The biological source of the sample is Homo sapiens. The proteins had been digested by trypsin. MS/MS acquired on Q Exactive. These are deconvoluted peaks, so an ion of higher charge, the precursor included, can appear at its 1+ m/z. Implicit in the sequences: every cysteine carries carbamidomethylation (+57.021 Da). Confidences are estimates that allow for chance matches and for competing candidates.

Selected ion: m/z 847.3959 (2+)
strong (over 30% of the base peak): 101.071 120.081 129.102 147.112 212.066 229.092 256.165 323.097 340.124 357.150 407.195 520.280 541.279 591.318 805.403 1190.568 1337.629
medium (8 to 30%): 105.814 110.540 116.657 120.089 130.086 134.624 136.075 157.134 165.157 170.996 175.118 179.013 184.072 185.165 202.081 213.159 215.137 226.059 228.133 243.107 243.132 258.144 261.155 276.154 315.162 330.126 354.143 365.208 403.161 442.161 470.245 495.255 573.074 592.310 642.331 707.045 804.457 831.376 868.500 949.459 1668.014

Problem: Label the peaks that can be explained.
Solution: 147.112 is y1; 129.102 is y1-18; 229.092 is b2; 120.081 is imm. F; 1337.629 is y11; 101.071 is imm. Q; 357.150 is b3; 407.195 is y3; 520.280 is y4; 340.124 is b3-17; 591.318 is y5; 212.066 is b2-17; 1190.568 is y10; 215.137 is int(EL-28); 276.154 is y2; 243.132 is int(EL); 130.086 is y1-17; 258.144 is y2-18; 243.107 is int(NQ)

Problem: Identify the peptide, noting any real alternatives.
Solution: NNQFNQDELALMEK - very high